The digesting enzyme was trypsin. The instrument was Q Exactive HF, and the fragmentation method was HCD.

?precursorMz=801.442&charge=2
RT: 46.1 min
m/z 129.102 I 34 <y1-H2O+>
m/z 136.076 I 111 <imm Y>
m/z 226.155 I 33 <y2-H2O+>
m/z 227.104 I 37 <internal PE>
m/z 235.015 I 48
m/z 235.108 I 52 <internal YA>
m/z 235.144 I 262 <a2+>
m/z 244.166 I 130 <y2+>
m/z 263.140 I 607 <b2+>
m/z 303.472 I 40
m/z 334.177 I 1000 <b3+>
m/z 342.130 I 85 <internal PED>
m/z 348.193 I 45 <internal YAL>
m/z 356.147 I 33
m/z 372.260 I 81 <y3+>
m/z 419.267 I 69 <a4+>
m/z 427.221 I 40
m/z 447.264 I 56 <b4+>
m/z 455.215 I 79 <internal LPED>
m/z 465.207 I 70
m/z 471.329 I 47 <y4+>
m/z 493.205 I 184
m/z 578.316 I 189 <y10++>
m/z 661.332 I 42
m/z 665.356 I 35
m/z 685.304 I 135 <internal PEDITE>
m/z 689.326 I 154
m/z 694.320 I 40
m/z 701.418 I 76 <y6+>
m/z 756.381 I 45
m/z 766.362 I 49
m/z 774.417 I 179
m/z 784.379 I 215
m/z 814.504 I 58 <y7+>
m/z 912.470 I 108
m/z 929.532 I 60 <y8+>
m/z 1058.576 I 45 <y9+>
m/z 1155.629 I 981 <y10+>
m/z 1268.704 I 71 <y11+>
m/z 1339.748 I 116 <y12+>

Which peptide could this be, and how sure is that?
VYALPEDITEVKPK
How sure: 99%

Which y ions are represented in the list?
y2, y3, y4, y6, y7, y8, y9, y10, y11 and y12.

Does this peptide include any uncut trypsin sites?
None.